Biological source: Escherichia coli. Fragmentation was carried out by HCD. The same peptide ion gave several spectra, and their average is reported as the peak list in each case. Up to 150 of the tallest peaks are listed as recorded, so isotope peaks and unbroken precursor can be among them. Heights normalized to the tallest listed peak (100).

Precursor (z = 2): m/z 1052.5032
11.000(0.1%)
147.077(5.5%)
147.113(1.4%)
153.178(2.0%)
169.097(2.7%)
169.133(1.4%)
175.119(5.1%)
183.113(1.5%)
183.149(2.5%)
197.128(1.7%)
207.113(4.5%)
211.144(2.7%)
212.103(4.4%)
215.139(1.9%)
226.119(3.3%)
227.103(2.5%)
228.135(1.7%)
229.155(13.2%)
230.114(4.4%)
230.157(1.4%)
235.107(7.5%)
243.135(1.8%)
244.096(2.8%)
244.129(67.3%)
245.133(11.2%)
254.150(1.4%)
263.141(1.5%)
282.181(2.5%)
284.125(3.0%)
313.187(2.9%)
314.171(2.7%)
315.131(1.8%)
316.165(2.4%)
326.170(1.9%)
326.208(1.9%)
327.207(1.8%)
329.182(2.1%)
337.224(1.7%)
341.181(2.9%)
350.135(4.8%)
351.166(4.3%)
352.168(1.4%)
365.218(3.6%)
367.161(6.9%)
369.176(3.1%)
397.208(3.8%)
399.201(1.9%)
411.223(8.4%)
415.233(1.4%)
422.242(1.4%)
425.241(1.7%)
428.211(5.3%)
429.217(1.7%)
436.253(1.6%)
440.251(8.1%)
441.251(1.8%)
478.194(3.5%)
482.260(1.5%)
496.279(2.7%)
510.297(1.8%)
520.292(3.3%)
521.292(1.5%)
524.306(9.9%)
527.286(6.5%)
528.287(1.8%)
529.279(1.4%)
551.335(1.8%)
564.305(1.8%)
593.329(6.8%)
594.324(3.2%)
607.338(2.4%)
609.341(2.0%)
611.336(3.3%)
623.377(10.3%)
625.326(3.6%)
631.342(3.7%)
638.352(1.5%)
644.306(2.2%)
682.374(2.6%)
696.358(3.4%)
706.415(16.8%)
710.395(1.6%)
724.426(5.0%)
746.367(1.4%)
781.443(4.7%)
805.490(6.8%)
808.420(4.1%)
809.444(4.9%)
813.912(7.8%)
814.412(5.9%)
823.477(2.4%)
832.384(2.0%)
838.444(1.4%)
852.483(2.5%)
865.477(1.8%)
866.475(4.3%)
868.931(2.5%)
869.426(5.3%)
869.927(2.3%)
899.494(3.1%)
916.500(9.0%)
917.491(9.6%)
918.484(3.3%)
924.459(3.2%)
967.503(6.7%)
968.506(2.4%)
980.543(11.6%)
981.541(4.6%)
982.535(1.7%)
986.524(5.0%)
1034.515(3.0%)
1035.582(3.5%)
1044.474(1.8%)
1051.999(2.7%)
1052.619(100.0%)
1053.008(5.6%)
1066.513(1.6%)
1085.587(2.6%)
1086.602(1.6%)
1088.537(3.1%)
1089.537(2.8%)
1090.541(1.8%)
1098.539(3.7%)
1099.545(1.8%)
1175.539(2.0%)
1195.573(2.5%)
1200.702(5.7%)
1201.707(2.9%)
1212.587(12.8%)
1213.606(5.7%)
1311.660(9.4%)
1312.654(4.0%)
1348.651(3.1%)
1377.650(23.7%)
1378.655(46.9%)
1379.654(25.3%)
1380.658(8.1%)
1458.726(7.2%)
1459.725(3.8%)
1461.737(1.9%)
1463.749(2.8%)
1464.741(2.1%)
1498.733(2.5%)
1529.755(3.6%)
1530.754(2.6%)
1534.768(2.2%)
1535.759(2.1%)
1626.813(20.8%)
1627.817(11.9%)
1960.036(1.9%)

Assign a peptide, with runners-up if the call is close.
YADQPAFVNMGEVMTFRK
Confidence in the match: 99%

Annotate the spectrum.
147.11: y1; 207.11: a2; 235.11: b2; 350.14: b3; 478.19: b4; 551.34: y4; 682.37: y5; 781.44: y6; 813.91: y14(2+); 814.41: y14(2+) iso1; 868.93: y15-H2O(2+); 869.43: y15-NH3(2+); 869.93: y15-NH3(2+) iso1; 967.50: y8; 968.51: y8 iso1; 1098.54: y9; 1099.55: y9 iso1; 1195.57: y10-NH3; 1212.59: y10; 1213.61: y10 iso1; 1311.66: y11; 1312.65: y11 iso1; 1458.73: y12; 1459.73: y12 iso1; 1529.76: y13; 1530.75: y13 iso1; 1626.81: y14; 1627.82: y14 iso1